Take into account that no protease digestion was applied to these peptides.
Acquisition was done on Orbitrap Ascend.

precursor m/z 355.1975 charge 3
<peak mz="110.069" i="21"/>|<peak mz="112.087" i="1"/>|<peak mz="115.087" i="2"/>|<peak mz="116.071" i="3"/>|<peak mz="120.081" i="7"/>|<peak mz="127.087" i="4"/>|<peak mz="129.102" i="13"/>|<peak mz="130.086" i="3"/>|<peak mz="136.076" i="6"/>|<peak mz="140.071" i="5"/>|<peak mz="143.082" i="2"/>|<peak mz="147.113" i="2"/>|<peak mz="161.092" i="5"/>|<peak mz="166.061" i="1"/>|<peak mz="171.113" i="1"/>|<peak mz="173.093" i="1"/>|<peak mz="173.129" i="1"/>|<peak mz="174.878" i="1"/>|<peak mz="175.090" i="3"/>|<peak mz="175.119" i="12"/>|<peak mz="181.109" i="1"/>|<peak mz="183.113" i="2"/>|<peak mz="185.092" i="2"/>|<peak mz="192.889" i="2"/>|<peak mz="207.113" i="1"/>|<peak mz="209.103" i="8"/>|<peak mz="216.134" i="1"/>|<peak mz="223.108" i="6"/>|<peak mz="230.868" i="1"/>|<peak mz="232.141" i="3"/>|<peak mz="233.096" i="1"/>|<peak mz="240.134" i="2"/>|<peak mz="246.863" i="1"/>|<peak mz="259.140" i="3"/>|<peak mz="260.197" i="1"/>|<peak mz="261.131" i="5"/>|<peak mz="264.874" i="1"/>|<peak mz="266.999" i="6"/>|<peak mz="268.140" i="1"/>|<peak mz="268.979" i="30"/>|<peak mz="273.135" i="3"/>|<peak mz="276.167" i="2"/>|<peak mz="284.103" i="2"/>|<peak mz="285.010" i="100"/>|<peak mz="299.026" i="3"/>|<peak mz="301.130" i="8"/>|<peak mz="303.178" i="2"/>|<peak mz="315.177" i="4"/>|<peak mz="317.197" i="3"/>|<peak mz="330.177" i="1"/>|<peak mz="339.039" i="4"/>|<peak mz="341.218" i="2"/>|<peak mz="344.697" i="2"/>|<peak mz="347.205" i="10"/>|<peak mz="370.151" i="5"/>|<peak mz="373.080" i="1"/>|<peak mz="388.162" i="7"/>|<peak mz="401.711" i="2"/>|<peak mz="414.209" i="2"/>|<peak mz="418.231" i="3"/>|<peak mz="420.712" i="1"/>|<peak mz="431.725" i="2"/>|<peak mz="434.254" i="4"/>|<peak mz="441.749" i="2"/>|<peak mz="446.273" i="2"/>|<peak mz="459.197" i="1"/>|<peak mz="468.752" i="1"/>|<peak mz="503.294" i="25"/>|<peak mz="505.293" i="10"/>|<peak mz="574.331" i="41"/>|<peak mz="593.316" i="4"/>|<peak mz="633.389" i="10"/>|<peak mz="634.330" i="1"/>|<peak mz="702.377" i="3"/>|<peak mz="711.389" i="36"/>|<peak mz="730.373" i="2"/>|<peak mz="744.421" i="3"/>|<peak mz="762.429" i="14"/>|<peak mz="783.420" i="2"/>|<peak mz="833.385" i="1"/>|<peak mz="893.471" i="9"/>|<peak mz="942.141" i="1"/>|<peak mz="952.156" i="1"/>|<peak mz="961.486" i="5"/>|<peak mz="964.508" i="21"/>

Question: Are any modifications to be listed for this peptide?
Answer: No, there is none to report.

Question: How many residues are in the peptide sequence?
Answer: Peptide length = 9 residues.

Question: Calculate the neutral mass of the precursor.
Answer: 1062.571 Da; that is (m/z − 1.00728) times 3.

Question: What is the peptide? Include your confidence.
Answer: VAMEKAMKR
Estimated probability: 99%

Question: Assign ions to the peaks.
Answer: 175.119 -> y1; 434.254 -> y3; 505.293 -> y4; 633.389 -> y5; 317.197 -> y5(2+); 762.429 -> y6; 893.471 -> y7; 964.508 -> y8; 171.113 -> b2; 744.421 -> y6-H2O; 112.087 -> Imm-R-NH3